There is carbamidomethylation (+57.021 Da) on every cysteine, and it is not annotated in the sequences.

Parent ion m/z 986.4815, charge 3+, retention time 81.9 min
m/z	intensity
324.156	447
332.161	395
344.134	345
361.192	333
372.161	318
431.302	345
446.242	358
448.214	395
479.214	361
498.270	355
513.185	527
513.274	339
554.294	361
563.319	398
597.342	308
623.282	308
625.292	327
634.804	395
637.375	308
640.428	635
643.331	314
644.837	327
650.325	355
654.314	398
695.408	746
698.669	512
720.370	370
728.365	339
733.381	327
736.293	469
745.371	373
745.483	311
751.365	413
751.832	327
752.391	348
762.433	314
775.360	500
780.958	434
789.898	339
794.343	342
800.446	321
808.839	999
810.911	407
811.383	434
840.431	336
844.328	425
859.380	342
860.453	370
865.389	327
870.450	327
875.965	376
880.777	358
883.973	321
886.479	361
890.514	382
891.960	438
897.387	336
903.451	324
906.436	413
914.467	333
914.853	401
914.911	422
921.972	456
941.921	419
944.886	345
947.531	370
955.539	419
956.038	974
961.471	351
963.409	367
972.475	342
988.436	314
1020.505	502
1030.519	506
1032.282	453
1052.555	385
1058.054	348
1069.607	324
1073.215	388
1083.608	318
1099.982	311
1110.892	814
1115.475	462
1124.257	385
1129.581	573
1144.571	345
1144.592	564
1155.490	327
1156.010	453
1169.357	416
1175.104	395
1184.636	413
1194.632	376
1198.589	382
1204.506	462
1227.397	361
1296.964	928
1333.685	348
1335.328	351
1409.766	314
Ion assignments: 745.371 -> y7, 1030.519 -> y9, 1129.581 -> y10, 921.972 -> y16²⁺, 844.328 -> b7, 1115.475 -> b10, 808.839 -> b14²⁺, 865.389 -> b15²⁺, 914.911 -> b16²⁺, 720.370 -> y13-NH3²⁺, 1156.010 -> b20-NH3²⁺
Proposed sequence: (-17.03)-QPCPSQYSAIKEEDLVVWVDPLDGTK [highly likely]
PTMs: cyclisation to pyroglutamate on the N-terminus
Molecular formula: C132H201N31O44S
Explained intensity: 13%
Bond coverage: 7 of 25
Source protein: 3'(2'),5'-bisphosphate nucleotidase 1 (BPNT1, O95861)
Organism: Homo sapiens
Order taken from the database: Q1-Y7, S8-I10, K11-D14, W18-V19, D20-K26

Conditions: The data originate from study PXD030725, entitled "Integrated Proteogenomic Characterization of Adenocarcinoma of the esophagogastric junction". Taxon: Homo sapiens. Experimental condition: material: esophagogastric junction tissue. Proteins were subjected to digestion with trypsin. Tandem mass spectra were obtained on autoflex.